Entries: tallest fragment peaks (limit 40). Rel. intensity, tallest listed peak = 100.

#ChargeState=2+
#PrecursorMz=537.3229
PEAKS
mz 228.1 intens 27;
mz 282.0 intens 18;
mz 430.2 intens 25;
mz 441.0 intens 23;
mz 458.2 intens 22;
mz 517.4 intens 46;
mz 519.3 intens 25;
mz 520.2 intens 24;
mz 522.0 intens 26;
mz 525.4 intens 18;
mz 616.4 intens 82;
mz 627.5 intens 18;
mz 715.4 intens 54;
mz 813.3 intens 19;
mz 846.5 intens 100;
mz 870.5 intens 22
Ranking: {"LNMVVSILGK": "99%"}
Modifications: none; Chemical formula: C48H88N12O13S; Monoisotopic mass: 1072.6315 Da; Precursor error: -0.2 ppm; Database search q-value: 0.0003; Order not shown by the fragments: L1-N2, G9-K10
Peak labels: 846.5 -> y8 | 616.4 -> y6 | 715.4 -> y7 | 517.4 -> y5 | 228.1 -> b2 | 430.2 -> y4 | 458.2 -> b4 | 870.5 -> b8

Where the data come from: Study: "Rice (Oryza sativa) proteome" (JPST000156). The sample was sourced from Oryza sativa. Shotgun proteogenomics of undifferentiated cultured rice cells to build a proteome database that maps peptides to the rice genome and finds novel gene features. Tryptic digests were analysed unfractionated or after strong cation exchange or isoelectric focusing fractionation. Recorded for this sample: material: undifferentiated cultured cells; extract: tryptic digest. The sample was digested using trypsin. Source instrument: LTQ Orbitrap. Fragments were measured at unit resolution, so match them within 0.5 m/z.